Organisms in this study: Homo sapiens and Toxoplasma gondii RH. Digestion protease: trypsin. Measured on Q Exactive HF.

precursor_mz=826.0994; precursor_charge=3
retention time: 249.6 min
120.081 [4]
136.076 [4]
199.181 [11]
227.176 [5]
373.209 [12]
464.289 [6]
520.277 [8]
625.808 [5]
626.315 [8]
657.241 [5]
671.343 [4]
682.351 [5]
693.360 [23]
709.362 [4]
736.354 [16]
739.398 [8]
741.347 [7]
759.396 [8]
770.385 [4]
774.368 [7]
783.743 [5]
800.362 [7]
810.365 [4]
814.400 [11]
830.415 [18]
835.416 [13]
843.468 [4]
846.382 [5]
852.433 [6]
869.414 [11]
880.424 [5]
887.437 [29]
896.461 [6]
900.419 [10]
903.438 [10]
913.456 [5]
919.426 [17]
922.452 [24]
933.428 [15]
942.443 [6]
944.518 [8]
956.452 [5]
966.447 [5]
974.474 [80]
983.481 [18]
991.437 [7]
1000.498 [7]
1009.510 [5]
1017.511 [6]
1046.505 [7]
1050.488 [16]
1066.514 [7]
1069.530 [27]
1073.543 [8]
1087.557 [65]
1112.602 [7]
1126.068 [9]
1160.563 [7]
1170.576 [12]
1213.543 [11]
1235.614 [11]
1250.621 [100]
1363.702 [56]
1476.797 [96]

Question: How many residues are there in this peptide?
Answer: The peptide is 23 residues long.

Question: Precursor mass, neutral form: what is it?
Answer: Applying (m/z − 1.00728) × 3 yields 2475.276 Da.

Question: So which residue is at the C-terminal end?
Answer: Residue: lysine (K).

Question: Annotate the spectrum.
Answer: 1250.621: y12; 1476.797: y14; 974.474: y10; 1087.557: y11; 1363.702: y13; 887.437: y9; 693.360: y7; 830.415: y8; 983.481: b9-NH3; 199.181: a2; 1066.514: y20-NH3^2+; 1000.498: b9; 464.289: y4; 1017.511: y19^2+; 227.176: b2; 956.452: y10-H2O; 682.351: y13^2+; 625.808: y12^2+; 120.081: imm(F); 136.076: imm(Y); 843.468: y16-H2O^2+

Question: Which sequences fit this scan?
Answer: LLTDENSQVLLYLSGHGGDGFLK
Match confidence: almost certain

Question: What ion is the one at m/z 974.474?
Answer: That's y10 at m/z 974.474, in other words the last 10 residues (SGHGGDGFLK), charge 1+.